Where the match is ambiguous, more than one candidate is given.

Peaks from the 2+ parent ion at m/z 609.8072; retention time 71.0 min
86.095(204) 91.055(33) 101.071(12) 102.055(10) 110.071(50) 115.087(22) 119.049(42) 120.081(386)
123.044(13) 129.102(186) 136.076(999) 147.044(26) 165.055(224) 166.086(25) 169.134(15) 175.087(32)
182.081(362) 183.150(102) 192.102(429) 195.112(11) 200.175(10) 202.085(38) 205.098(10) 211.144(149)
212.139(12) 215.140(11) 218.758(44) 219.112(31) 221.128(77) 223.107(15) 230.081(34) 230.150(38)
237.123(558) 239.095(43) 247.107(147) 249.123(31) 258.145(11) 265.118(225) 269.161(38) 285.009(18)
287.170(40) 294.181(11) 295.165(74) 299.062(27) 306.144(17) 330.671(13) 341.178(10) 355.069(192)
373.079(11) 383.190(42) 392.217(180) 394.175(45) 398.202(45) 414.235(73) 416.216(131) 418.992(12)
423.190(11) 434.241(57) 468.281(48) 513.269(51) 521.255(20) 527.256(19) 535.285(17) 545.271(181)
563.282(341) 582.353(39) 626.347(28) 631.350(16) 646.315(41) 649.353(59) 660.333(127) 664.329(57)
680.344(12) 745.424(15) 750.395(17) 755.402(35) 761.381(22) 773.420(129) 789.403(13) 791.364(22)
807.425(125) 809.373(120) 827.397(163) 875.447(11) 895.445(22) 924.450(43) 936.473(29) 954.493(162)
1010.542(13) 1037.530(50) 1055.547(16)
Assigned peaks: 182.081 (y1 +Y), 295.165 (y2 +L), 392.217 (y3 +P), 521.255 (y4 +E), 649.353 (y5 +K), 750.395 (y6 +T), 807.425 (y7 +G), 954.493 (y8 +F), 1055.547 (y9 +T), 265.118 (b2 +YT), 827.397 (b7), 924.450 (b8 +P), 1037.530 (b9 +L), 631.350 (y5-H2O), 789.403 (y7-H2O), 936.473 (y8-H2O), 247.107 (b2-H2O), 394.175 (b3-H2O), 680.344 (b6-H2O), 809.373 (b7-H2O), 237.123 (a2), 183.150 (PL-CO internal), 205.098 (FG internal), 211.144 (PL internal), 212.139 (TK-H2O internal), 221.128 (TF-CO internal), 230.150 (TK internal), 249.123 (TF internal), 258.145 (KE internal), 269.161 (GTK-H2O internal), 287.170 (GTK internal), 306.144 (TFG internal), 416.216 (GTKE internal), 434.241 (FGTK internal), 468.281 (KEPL internal), 86.095 (imm. L/I), 102.055 (imm. E), 120.081 (imm. F), 136.076 (imm. Y)
Peptide matches: {"YTFGTKEPLY": 0.99}
Calculated monoisotopic mass: 1217.5968 Da; Mass error: +2.5 ppm; Intensity explained: 62%; Backbone bonds with an ion: 9 of 9; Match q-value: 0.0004; Source protein: Cleavage and polyadenylation specificity factor subunit 5 (NUDT21, O43809); Taxon: Homo sapiens; Order not fixed by the main ion series: none

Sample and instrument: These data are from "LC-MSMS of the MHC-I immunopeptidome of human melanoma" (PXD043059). Derived from Homo sapiens. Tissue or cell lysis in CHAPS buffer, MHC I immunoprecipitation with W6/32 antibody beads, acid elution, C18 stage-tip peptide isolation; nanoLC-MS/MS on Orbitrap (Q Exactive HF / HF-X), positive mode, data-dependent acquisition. No digest: the peptides were measured without adding a protease.